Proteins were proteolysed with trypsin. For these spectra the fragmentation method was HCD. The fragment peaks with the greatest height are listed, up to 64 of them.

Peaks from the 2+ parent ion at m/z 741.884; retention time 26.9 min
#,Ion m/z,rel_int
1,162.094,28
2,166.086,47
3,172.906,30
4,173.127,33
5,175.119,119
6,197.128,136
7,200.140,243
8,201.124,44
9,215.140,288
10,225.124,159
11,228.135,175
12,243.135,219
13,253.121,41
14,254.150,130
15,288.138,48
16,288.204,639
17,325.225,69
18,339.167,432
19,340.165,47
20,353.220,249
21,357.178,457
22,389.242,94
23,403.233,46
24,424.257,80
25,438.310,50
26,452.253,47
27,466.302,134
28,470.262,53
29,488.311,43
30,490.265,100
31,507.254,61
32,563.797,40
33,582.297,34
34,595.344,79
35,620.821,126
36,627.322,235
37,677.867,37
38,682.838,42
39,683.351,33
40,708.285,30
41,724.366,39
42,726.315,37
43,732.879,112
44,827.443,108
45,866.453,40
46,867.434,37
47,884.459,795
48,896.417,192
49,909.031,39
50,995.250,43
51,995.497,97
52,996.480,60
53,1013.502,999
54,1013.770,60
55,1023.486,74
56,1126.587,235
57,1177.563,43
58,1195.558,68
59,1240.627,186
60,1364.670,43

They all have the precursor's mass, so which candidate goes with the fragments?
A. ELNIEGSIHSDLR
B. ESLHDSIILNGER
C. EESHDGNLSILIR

A
Matched b and y ions: 17 for A, 1 for B and 3 for C.

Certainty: very high
Peak annotations: 173.127 [SI-CO internal]; 175.119 [y1]; 200.140 [LN-CO internal]; 201.124 [SI internal]; 215.140 [a2]; 225.124 [b2-H2O]; 228.135 [LN internal]; 243.135 [b2]; 288.204 [y2]; 339.167 [b3-H2O]; 357.178 [b3]; 403.233 [y3]; 452.253 [b4-H2O]; 470.262 [b4]; 490.265 [y4]; 507.254 [y9 2+]; 563.797 [y10 2+]; 620.821 [y11 2+]; 627.322 [y5]; 732.879 [parent-H2O 2+]; 827.443 [y7]; 866.453 [y8-H2O]; 867.434 [y8-NH3]; 884.459 [y8]; 995.497 [y9-H2O]; 996.480 [y9-NH3]; 1013.502 [y9]; 1126.587 [y10]; 1177.563 [b11-H2O]; 1195.558 [b11]; 1240.627 [y11]